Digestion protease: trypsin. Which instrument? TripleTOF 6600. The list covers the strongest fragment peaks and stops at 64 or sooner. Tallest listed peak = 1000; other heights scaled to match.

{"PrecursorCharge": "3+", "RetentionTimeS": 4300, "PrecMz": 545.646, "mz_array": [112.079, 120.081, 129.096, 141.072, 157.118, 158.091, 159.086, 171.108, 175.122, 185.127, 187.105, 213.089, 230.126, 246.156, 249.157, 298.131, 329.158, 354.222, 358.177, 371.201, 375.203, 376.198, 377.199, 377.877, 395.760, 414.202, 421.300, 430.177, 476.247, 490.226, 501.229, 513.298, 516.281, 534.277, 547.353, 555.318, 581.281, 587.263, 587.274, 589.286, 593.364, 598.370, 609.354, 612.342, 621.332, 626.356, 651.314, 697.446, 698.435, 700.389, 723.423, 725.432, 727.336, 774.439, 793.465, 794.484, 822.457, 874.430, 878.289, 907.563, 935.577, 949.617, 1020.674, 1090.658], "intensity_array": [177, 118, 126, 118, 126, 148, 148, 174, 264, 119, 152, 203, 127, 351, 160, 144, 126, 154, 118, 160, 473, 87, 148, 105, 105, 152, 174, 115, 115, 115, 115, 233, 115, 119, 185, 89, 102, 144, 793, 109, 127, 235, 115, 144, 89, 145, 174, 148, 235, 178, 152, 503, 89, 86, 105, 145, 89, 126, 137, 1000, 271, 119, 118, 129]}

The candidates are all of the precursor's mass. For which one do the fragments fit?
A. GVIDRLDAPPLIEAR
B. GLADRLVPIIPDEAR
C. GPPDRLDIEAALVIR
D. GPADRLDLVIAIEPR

Choice B, GLADRLVPIIPDEAR.

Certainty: very high
What each peak is:
175.122  y1
246.156  y2
375.203  y3
490.226  y4
587.274  y5
626.356  b6
725.432  b7
935.577  b9
158.091  y1-NH3
358.177  y3-NH3
598.370  a6